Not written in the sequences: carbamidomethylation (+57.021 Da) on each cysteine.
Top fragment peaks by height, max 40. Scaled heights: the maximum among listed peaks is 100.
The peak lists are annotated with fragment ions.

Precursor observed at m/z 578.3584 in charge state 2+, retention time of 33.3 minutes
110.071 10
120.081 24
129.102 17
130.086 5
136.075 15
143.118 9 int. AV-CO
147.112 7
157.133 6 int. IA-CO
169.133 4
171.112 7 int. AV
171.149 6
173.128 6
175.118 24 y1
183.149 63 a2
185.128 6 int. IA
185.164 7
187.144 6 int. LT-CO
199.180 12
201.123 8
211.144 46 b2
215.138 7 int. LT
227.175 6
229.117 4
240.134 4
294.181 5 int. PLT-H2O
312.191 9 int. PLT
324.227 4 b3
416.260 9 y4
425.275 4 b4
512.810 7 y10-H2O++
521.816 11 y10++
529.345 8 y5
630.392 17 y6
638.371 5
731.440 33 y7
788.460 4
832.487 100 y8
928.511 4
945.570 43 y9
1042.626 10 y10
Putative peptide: LPLTTTIAAVR 50% or LPITTTIAAVR 50%
Mass alone cannot separate the I and L versions.

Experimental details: Digestion of the proteins employed trypsin.